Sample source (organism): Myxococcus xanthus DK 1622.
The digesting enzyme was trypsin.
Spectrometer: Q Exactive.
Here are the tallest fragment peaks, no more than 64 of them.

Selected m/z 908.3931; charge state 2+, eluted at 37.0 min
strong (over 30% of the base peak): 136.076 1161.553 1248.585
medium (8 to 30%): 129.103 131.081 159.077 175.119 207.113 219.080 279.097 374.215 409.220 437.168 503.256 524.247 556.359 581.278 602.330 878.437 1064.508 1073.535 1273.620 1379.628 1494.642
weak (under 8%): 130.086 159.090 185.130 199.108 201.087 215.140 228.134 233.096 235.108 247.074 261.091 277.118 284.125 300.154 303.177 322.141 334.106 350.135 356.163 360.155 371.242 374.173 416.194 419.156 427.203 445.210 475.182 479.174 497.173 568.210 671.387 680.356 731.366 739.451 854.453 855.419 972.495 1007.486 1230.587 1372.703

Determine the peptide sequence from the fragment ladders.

The neutral mass is 1814.772 Da for the 2+ precursor at m/z 908.3931.

y series, C-terminal residue first, counted from water plus a proton (19.018):
y1 175.119: +156.101 = R
y2 303.177: +128.058 = Q
y3 374.215: +71.038 = A
y4 503.256: +129.041 = E
y5 602.330: +99.074 = V
y6 731.366: +129.036 = E
y7 878.437: +147.071 = F
y8 1007.486: +129.049 = E
y9 1064.508: +57.022 = G
y10 1161.553: +97.045 = P
y11 1248.585: +87.032 = S
y12 1379.628: +131.043 = M
y13 1494.642: +115.014 = D
Last y -> MH+ (whole peptide): 321.14 = a gap, not read here

b-ion series, N-terminus onward, starting at 1.007 (a proton):
b2 159.077: +158.070 = a gap that may be A + S, or G + T (this step gives no order)
b3 322.141: +163.064 = Y
b4 437.168: +115.027 = D
b5 568.210: +131.042 = M

So far the sequence reads (158.070 Da)YDMSPGEFEVEAQR, with masses in place of the unread parts.

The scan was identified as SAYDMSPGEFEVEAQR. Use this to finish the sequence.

158.070 = SA (calculated 158.069)
Total: 1814.778 Da calculated, 1814.772 Da from the precursor.

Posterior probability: 0.99
Explained peaks: 175.119 = y1; 303.177 = y2; 374.215 = y3; 503.256 = y4; 602.330 = y5; 731.366 = y6; 878.437 = y7; 1007.486 = y8; 1064.508 = y9; 1161.553 = y10; 581.278 = y10(2+); 1248.585 = y11; 1379.628 = y12; 1494.642 = y13; 159.077 = b2; 322.141 = b3; 437.168 = b4; 568.210 = b5; 524.247 = y9-17(2+); 1230.587 = y11-18; 419.156 = b4-18; 131.081 = a2; 201.087 = int. EA; 207.113 = int. AY-28; 219.080 = int. MS; 235.108 = int. AY; 247.074 = int. DM; 277.118 = int. EF; 279.097 = int. YD; 284.125 = int. PGE; 300.154 = int. VEA; 334.106 = int. DMS; 350.135 = int. AYD; 497.173 = int. YDMS; 136.076 = Imm-Y